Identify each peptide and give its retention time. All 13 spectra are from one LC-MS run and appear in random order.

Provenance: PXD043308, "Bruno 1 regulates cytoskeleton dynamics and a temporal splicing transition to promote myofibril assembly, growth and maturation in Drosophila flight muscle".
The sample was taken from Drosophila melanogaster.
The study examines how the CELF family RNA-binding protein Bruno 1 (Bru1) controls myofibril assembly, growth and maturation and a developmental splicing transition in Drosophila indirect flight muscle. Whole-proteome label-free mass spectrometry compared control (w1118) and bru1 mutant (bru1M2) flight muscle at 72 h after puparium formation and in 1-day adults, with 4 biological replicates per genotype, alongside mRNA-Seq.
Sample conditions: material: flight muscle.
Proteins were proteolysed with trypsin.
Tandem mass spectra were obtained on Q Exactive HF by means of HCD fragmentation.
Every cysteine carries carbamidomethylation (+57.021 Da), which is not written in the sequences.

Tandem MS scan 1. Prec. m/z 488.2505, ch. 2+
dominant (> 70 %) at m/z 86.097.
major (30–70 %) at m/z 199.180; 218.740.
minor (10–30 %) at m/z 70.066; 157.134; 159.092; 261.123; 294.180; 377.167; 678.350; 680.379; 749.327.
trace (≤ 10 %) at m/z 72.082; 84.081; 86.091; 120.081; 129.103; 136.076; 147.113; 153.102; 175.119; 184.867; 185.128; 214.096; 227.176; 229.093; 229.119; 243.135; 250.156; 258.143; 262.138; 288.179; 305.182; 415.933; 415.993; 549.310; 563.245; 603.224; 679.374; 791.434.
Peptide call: LIWWDDK [0.99]
Matched peaks: y1+ (147.113), y2+ (262.138), y3+ (377.167), y4+ (563.245), y5+ (749.327), b2+ (227.176), y1-H2O+ (129.103), a2+ (199.180), int. WWDD (603.224), imm(K-NH3) (84.081), imm(L/I) (86.097), imm(W) (159.092)
Eluted at 60.3 min

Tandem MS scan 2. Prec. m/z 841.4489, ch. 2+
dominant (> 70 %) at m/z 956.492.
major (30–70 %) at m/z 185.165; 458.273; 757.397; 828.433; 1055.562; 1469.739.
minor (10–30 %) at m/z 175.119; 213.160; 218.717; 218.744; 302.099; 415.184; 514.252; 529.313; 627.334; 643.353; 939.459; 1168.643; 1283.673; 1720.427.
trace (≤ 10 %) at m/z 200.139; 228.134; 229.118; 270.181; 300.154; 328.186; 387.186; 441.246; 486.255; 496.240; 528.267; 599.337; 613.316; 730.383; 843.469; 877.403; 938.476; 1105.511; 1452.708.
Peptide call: VIGEDLVQANNAPSVR [0.99]
Matched peaks: y1+ (175.119), y4+ (458.273), y5+ (529.313), y6+ (643.353), y7+ (757.397), y8+ (828.433), y9+ (956.492), y10+ (1055.562), y11+ (1168.643), y12+ (1283.673), y14+ (1469.739), b2+ (213.160), b3+ (270.181), b5+ (514.252), b6+ (627.334), y4-NH3+ (441.246), y9-H2O+ (938.476), y9-NH3+ (939.459), y14-NH3+ (1452.708), b5-H2O+ (496.240), a2+ (185.165), a5+ (486.255), a6+ (599.337), int. VQ-CO (200.139), int. VQ (228.134), int. DL (229.118), int. IGE (300.154), int. GED (302.099), int. DLV (328.186), int. IGED (415.184)
Eluted at 52.2 min

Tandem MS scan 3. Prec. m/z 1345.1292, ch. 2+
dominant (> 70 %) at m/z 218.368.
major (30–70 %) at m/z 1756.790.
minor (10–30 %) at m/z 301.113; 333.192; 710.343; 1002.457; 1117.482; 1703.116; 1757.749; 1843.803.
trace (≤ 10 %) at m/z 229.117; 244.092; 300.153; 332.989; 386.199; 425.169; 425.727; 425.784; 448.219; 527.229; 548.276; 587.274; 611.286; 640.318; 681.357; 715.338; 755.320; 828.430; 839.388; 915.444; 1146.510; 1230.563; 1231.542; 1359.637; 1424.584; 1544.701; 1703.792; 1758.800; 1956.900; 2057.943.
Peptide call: GQDLAFTLSPDWQIDYEVYDWK [0.99]
Matched peaks: y2+ (333.192), y3+ (448.219), y4+ (611.286), y5+ (710.343), y6+ (839.388), y7+ (1002.457), y8+ (1117.482), y9+ (1230.563), y11+ (1544.701), y13+ (1756.790), y14+ (1843.803), y15+ (1956.900), y16+ (2057.943), b3+ (301.113), b7-H2O+ (715.338), b8-H2O+ (828.430), b9-H2O+ (915.444), int. DL (229.117), int. QD (244.092), int. DLA (300.153)
Eluted at 81.1 min

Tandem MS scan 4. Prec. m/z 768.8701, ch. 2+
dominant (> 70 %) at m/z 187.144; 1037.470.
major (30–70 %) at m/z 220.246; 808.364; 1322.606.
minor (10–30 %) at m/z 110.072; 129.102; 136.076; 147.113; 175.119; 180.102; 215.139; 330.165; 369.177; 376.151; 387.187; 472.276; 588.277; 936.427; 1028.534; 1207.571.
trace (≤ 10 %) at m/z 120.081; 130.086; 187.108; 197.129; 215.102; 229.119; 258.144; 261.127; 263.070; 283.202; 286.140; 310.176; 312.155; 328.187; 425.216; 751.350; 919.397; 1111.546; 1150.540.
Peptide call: TLDGITQGYYSYR [0.99]
Matched peaks: y1+ (175.119), y3+ (425.216), y4+ (588.277), y5+ (751.350), y6+ (808.364), y7+ (936.427), y8+ (1037.470), y9+ (1150.540), y10+ (1207.571), y11+ (1322.606), b2+ (215.139), b3+ (330.165), b4+ (387.187), y7-NH3+ (919.397), b2-H2O+ (197.129), b3-H2O+ (312.155), b4-H2O+ (369.177), a2+ (187.144), int. LD (229.119), int. LDG (286.140), imm(Y) (136.076)
Eluted at 54.9 min

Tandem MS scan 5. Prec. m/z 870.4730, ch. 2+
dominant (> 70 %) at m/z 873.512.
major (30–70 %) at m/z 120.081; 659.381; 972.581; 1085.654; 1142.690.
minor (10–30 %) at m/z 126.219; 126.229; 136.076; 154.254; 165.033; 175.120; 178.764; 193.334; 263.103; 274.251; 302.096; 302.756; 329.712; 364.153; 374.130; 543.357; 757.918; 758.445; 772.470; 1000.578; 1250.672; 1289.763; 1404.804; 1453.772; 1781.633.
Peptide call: STFDFGLVTLSINGLR [0.99]
Matched peaks: y1+ (175.120), y6+ (659.381), y7+ (772.470), y8+ (873.512), y9+ (972.581), y10+ (1085.654), y11+ (1142.690), y12+ (1289.763), y13+ (1404.804), int. FD (263.103), int. TFD (364.153), imm(F) (120.081)
Eluted at 80.8 min

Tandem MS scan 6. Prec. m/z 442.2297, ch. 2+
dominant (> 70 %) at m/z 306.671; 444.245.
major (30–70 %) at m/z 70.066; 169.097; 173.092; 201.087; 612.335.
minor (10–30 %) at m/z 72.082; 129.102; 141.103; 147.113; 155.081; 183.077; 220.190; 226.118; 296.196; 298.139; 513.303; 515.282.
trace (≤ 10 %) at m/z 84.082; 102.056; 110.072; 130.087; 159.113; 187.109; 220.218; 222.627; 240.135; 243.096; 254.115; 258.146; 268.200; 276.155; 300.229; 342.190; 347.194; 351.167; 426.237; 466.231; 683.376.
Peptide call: EAAPAPAEK [0.99]
Matched peaks: y1+ (147.113), y2+ (276.155), y3+ (347.194), y4+ (444.245), y4++ (222.627), y5+ (515.282), y5++ (258.146), y6+ (612.335), y6++ (306.671), y7+ (683.376), y7++ (342.190), b2+ (201.087), y1-H2O+ (129.102), y1-NH3+ (130.087), y4-H2O+ (426.237), b2-H2O+ (183.077), b3-H2O+ (254.115), b4-H2O+ (351.167), a1+ (102.056), a2+ (173.092), int. AP-CO (141.103), int. AP (169.097), int. AAP (240.135), int. PAE (298.139), int. PAPAE (466.231), imm(P) (70.066), imm(K-NH3) (84.082)
Eluted at 18.8 min

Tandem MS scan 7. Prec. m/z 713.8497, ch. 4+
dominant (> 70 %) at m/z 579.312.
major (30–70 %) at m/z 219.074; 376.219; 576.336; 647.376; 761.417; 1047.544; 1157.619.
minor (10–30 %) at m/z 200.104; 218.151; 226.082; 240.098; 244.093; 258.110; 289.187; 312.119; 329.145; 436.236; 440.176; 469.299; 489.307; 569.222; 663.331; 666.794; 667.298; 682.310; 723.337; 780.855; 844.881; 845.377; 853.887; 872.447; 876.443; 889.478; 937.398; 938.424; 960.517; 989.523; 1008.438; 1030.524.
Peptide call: QAEQELADAHEQLNEVSAQNASISAAK [0.99]
Matched peaks: y2+ (218.151), y3+ (289.187), y4+ (376.219), y5+ (489.307), y6+ (576.336), y7+ (647.376), y8+ (761.417), y9+ (889.478), y10+ (960.517), y11+ (1047.544), b2+ (200.104), b3+ (329.145), b15++ (853.887), y9-NH3+ (872.447), y9-H2O++ (436.236), y11-NH3+ (1030.524), b3-NH3+ (312.119), b4-NH3+ (440.176), b5-NH3+ (569.222), b6-NH3+ (682.310), b9-H2O+ (938.424), b12-H2O++ (666.794), b13-H2O++ (723.337), b14-NH3++ (780.855), b15-H2O++ (844.881), b15-NH3++ (845.377), int. NE-H2O (226.082), int. EQ-H2O (240.098), int. NE (244.093), int. EQ (258.110), b12-H2O++ 13C (667.298)
Eluted at 54.5 min

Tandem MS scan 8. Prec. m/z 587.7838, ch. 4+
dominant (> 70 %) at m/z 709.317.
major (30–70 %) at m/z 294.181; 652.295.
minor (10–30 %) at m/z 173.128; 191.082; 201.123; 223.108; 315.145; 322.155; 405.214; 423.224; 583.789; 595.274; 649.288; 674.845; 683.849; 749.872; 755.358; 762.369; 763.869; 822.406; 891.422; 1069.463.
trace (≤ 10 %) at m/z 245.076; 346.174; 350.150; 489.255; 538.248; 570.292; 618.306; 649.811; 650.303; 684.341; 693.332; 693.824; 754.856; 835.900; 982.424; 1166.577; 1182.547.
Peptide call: LSYWQLTHHLSCLGGGDEFK [0.99]
Matched peaks: y2+ (294.181), y3+ (423.224), y4+ (538.248), y5+ (595.274), y6+ (652.295), y7+ (709.317), y8+ (822.406), y9+ (982.424), y10+ (1069.463), y11+ (1182.547), y15++ (835.900), b2+ (201.123), b9+ (1166.577), b9++ (583.789), b11++ (683.849), b12++ (763.869), y3-H2O+ (405.214), y16-NH3++ (891.422), b3-H2O+ (346.174), b11-H2O++ (674.845), b12-H2O++ (754.856), b12-NH3++ (755.358), a2+ (173.128), int. DE (245.076), int. WQ (315.145), int. YW-CO (322.155), int. YW (350.150), int. LTHH (489.255)
Eluted at 61.8 min

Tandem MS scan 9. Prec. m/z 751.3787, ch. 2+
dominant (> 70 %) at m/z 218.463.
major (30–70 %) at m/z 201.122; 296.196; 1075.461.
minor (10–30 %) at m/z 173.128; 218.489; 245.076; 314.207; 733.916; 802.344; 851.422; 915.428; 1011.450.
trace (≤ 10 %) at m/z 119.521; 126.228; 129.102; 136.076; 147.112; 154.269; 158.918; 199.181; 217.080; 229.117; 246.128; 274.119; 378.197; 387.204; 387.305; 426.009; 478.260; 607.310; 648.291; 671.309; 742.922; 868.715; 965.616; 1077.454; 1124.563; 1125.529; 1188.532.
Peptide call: ISLLCLMEM(+15.99)TFK [0.95]; else ISLLCLM(+15.99)EMTFK [0.05]
Same sequence; the site is what is uncertain.
Matched peaks for the first candidate: y1+ (147.112), y5+ (671.309), y6+ (802.344), y7+ (915.428), y8+ (1075.461), y9+ (1188.532), b2+ (201.122), b3+ (314.207), y1-H2O+ (129.102), y3-NH3+ (378.197), y5-CH4SO+ (607.310), b3-H2O+ (296.196), a2+ (173.128), int. LC-CO (246.128), int. LC (274.119), int. LLC (387.204)
Eluted at 84.1 min

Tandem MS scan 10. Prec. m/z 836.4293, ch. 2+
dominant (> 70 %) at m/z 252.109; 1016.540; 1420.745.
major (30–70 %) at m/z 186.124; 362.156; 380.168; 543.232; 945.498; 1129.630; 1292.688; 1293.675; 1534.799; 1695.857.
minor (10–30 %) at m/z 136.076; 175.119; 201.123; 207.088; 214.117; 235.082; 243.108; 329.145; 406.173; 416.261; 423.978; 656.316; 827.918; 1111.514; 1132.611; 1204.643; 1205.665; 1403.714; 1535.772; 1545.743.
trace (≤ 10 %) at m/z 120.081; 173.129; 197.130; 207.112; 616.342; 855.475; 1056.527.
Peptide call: HNQYIASLEAELQR [0.99]
Matched peaks: y1+ (175.119), y3+ (416.261), y5+ (616.342), y8+ (945.498), y9+ (1016.540), y10+ (1129.630), y11+ (1292.688), y12+ (1420.745), y13+ (1534.799), b2+ (252.109), b3+ (380.168), b4+ (543.232), b5+ (656.316), y12-NH3+ (1403.714), b2-NH3+ (235.082), b3-H2O+ (362.156), parent-NH3++ (827.918), int. SL-CO (173.129), int. SL (201.123), int. NQ (243.108), int. NQY (406.173), imm(Y) (136.076)
Eluted at 60.2 min

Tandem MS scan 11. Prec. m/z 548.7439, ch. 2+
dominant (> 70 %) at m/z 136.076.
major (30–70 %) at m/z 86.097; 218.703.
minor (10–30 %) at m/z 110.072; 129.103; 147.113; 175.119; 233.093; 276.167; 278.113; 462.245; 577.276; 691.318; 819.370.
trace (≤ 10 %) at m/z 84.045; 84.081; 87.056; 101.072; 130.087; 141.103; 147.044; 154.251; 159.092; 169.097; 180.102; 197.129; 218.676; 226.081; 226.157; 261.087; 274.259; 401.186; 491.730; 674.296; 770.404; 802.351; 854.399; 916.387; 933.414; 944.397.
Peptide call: YNQNDWTR [0.99]
Matched peaks: y1+ (175.119), y2+ (276.167), y3+ (462.245), y4+ (577.276), y5+ (691.318), y6+ (819.370), y7+ (933.414), b2+ (278.113), y5-NH3+ (674.296), y6-NH3+ (802.351), y6-H2O++ (401.186), y7-NH3+ (916.387), b2-NH3+ (261.087), imm(Q-NH3) (84.045), imm(N) (87.056), imm(Q) (101.072), imm(Y) (136.076), imm(W) (159.092)
Eluted at 37.8 min

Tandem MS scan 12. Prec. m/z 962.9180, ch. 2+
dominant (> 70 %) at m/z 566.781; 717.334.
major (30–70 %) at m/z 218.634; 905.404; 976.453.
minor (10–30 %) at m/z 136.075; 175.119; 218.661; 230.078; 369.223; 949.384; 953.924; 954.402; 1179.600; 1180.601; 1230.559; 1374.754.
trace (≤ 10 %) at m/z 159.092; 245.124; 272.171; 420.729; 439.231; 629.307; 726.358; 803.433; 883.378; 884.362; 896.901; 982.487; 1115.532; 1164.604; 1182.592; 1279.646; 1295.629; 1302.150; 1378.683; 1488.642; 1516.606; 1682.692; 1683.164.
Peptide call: DNFDWDRPSYGYFSR [0.99]
Matched peaks: y1+ (175.119), y5+ (629.307), y8+ (976.453), y9++ (566.781), y11++ (717.334), y14++ (905.404), b2+ (230.078), b7+ (949.384), b12+ (1516.606), y2-NH3+ (245.124), y9-NH3+ (1115.532), y10-NH3+ (1230.559), parent-NH3++ (954.402), imm(Y) (136.075), imm(W) (159.092)
Eluted at 61.4 min

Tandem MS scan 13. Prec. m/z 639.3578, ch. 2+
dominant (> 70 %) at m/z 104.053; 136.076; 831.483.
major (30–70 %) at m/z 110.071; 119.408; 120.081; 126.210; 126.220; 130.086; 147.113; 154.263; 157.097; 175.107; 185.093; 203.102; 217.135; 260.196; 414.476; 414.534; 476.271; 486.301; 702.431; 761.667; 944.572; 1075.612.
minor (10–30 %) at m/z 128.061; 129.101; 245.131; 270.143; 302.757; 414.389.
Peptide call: TTMIELITDLK [0.99]
Matched peaks: y1+ (147.113), y2+ (260.196), y4+ (476.271), y6+ (702.431), y7+ (831.483), y8+ (944.572), y9+ (1075.612), b2+ (203.102), y1-H2O+ (129.101), y1-NH3+ (130.086), b2-H2O+ (185.093), a2+ (175.107), int. MI-CO (217.135), int. MI (245.131), imm(M) (104.053)
Eluted at 74.5 min